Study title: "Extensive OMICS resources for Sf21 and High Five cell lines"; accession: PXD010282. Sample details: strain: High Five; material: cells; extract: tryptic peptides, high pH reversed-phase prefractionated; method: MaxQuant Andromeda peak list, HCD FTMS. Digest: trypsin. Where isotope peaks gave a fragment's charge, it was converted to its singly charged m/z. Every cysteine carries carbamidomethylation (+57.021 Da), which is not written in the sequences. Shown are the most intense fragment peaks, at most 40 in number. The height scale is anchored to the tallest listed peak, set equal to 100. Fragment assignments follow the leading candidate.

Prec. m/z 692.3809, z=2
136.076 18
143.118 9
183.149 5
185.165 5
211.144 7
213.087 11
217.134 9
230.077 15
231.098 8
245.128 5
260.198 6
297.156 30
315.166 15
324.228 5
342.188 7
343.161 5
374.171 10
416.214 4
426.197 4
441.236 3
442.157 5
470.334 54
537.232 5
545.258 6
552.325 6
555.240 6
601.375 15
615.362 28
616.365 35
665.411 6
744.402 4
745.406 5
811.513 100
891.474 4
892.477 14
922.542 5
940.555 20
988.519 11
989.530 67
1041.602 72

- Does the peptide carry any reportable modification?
  No, nothing to report.

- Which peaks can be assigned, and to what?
  260.20 is y2 +LK; 470.33 is y4 +PI; 601.38 is y5 +M; 811.51 is y7 +PI; 940.56 is y8 +E; 1041.60 is y9 +T; 230.08 is b3 +GDG; 343.16 is b4 +I; 922.54 is y8-H2O; 426.20 is b5-H2O; 555.24 is b6-H2O; 315.17 is a4; 183.15 is int PI-CO; 211.14 is int PI; 213.09 is int TE-H2O; 231.10 is int TE; 324.23 is int PIL; 342.19 is int PIM; 441.24 is int ITEP; 552.33 is int PIMPI

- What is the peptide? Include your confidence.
  GDGITEPIMPILK, confident

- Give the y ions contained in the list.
  y2, y4, y5, y7, y8 and y9.

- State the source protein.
  Uncharacterized protein LOC113504100 isoform X1 (LOC113504100, A0A7E5WPC8, Trichoplusia ni), residues 650 to 662.

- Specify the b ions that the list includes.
  b3 and b4.